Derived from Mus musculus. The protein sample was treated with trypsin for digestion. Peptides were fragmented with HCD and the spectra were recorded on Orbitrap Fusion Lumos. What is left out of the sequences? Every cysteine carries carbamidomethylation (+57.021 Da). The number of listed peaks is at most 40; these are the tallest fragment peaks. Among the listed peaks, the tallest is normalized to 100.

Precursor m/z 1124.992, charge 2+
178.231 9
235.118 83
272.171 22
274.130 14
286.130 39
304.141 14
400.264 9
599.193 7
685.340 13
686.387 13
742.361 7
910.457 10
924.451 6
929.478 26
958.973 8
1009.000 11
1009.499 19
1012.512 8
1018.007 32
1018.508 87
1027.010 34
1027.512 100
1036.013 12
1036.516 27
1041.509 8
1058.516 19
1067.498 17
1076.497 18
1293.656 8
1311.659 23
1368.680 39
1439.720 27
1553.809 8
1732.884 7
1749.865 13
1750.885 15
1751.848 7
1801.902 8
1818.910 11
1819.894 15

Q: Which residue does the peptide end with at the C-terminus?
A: R = arginine.

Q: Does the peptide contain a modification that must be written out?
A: Yes, the peptide has phosphorylation on S3 and phosphorylation on S4.

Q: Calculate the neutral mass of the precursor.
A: The calculation (m/z − 1.00728) × 2 returns 2247.969 Da.

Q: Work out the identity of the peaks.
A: b2 = 235.118; y14 = 1368.680; y15 = 1439.720; y9 = 929.478; y13 = 1311.659; y2 = 272.171; y10 = 1058.516; b3-H3PO4 = 304.141; y6 = 686.387; y18-H3PO4 = 1749.865; y3 = 400.264; y13-H2O = 1293.656; b5-H3PO4 = 599.193

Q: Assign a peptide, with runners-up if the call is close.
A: HPS[Phospho]S[Phospho]QLAGPGVEGGEGTQKPR
How sure: very strong, 99%

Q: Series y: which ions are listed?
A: y2, y3, y6, y9, y10, y13, y14 and y15.